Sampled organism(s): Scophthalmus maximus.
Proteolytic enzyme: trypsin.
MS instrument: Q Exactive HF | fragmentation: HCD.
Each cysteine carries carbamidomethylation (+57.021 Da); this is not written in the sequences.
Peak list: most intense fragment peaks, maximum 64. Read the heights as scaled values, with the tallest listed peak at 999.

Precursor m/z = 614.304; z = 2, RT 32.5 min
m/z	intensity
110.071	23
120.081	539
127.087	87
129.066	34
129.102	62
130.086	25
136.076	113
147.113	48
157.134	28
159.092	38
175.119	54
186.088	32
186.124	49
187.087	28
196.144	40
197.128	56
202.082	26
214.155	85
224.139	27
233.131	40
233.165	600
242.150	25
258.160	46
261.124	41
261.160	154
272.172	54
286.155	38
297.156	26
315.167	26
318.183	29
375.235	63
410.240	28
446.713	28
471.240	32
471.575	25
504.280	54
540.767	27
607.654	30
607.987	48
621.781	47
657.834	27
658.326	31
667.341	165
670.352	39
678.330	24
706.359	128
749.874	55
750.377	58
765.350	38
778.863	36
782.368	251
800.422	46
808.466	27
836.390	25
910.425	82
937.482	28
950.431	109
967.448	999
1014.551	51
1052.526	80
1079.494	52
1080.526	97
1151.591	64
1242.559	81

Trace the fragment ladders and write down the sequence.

Given a precursor m/z of 614.304 and a charge of 2+, the neutral mass equals 1226.593 Da.

In the y series, reading runs from the C-terminus and begins at water plus a proton (19.018):
y1 175.119: +156.101 = R
y3 375.235: +200.116 = a mass that would fit L/I + S, or T + V
y4 504.280: +129.045 = E
y5 667.341: +163.061 = Y
y6 782.368: +115.027 = D
y7 910.425: +128.057 = Q
y8 967.448: +57.023 = G
y9 1080.526: +113.078 = L/I
Last y -> MH+ (whole peptide): 147.07 = F

b series | from N-terminus | start H+ (1.007):
b2 261.160: +260.153 = a mass that would fit F + L/I
b3 318.183: +57.023 = G

These steps get as far as FLGQDYE(200.116 Da)R, leaving the gaps open. Read L as L or I.

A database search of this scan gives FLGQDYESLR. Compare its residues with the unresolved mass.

200.116 = SL (calculated 200.116)
Whole peptide: calculated 1226.593 Da, measured 1226.593.

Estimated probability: 99%
Peak labels: y1 = 175.119 | y3 = 375.235 | y4 = 504.280 | y5 = 667.341 | y6 = 782.368 | y7 = 910.425 | y8 = 967.448 | y9 = 1080.526 | y9++ = 540.767 | b2 = 261.160 | b3 = 318.183 | y7-H2O++ = 446.713 | a2 = 233.165 | internal GQ = 186.088 | imm(F) = 120.081 | imm(Y) = 136.076